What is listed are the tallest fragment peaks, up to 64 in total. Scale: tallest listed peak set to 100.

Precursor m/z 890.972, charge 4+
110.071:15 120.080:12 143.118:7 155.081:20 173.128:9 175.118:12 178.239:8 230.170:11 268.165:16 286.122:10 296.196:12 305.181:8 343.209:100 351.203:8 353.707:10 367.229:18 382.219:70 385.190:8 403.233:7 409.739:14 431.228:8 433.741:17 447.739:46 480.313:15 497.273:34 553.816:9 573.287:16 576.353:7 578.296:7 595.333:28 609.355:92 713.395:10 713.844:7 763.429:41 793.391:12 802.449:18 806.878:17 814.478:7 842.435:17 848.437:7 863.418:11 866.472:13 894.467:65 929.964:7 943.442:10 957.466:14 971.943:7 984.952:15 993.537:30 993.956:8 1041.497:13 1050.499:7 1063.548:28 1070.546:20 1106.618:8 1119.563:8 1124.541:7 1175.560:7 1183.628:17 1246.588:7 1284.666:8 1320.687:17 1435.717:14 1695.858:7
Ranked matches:
1. (tmt)-HLEPGMVLTVEPGIYFIDHLLDEALADPAR (0.99)
Modifications: a TMT 6/10/11-plex tag on the N-terminus; Matched intensity: 78%; Cleavages seen: 20 of 29; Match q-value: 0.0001; Species: Felis catus; Observed mass: 3559.859 Da; Order taken from the database: T9-E11, P12-I14, F16-I17, A24-D27, P28-A29
Fragment matches:
y1: 175.12
y3: 343.21
y7: 713.40
y8: 842.44
y9: 957.47
y10: 1070.55
y11: 1183.63
y12: 1320.69
y13: 1435.72
y15: 1695.86
y15++: 848.44
y16++: 929.96
y19++: 1063.55
y23++: 1284.67
b1: 367.23
b2: 480.31
b3: 609.36
b3++: 305.18
b4++: 353.71
b5: 763.43
b5++: 382.22
b6: 894.47
b6++: 447.74
b7: 993.54
b7++: 497.27
b8: 1106.62
b8++: 553.82
y20-NH3++: 1119.56
b9-H2O++: 595.33
a6: 866.47
int(PG): 155.08
int(PGI): 268.17
int(PGM): 286.12
int(PGMV): 385.19
int(PGIY): 431.23
int(PGIYF): 578.30
imm(H): 110.07
imm(F): 120.08
cleaved tag: 230.17

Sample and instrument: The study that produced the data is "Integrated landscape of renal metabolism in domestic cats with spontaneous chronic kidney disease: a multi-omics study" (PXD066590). Sampled organism(s): Felis catus. Sample conditions: material: kidney medulla. Peptides were produced with trypsin as the protease. Mass spectrometer used: Orbitrap Fusion Lumos.